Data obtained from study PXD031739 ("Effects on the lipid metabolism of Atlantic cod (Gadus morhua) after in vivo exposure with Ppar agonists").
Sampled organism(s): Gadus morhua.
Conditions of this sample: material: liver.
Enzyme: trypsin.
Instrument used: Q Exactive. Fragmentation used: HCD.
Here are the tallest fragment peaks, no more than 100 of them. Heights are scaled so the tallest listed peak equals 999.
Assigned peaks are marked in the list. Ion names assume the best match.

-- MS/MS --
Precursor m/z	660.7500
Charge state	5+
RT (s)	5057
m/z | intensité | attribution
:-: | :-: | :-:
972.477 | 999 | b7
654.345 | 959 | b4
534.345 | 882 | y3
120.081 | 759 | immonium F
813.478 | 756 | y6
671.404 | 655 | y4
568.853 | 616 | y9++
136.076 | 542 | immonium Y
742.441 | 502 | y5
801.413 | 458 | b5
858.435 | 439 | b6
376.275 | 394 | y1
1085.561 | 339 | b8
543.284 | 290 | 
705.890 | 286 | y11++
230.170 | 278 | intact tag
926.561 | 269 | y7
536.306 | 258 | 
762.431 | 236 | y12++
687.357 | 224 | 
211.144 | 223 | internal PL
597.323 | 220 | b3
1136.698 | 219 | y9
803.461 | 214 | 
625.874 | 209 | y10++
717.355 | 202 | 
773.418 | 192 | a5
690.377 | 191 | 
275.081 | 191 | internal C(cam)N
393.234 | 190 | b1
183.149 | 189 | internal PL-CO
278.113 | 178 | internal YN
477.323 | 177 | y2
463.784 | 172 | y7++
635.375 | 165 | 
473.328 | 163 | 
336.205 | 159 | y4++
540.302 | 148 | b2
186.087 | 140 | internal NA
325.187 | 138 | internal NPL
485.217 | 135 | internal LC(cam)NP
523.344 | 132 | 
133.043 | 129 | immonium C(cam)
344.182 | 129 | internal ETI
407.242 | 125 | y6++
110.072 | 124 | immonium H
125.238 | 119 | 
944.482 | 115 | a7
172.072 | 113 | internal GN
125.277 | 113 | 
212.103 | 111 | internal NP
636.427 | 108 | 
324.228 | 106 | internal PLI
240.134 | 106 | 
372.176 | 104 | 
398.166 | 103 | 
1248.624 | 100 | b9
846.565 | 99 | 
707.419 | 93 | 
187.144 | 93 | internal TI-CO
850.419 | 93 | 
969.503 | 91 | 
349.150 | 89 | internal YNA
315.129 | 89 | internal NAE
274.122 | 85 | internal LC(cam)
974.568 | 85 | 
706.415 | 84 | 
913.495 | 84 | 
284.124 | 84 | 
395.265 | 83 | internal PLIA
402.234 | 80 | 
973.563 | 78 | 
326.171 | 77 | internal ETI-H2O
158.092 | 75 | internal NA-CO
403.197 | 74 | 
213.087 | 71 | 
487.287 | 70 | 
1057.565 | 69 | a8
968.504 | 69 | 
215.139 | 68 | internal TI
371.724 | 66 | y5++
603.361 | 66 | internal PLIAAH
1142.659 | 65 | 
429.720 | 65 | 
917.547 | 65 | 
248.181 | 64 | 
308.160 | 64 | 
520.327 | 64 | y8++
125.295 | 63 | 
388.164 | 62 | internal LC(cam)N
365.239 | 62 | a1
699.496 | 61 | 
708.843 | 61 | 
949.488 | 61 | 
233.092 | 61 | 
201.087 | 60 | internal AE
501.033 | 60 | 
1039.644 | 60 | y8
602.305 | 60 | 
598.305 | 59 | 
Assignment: (tmt)-YFGGFGNLYNAETILC(cam)NPLIAAHGTK(tmt)
Reliability: firm
Modifications: a TMT 6/10/11-plex tag on the N-terminus, carbamidomethylation on C16 and a TMT 6/10/11-plex tag on K26; Theoretical neutral mass: 3298.7214 Da; Explained intensity: 76%; Cleavages seen: 21 of 25; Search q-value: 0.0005; Precursor neutral mass: 3298.714 Da; Residues the ladder does not order: N10-I14
Another precursor seems to contribute: (tmt)-FGANAILGVSLAVC(cam)K(tmt)/3 at m/z 660.06, with y2 at 536.31, y3 at 635.38, b5 at 690.38, y4 at 706.42, b6 at 803.46, b8 at 973.56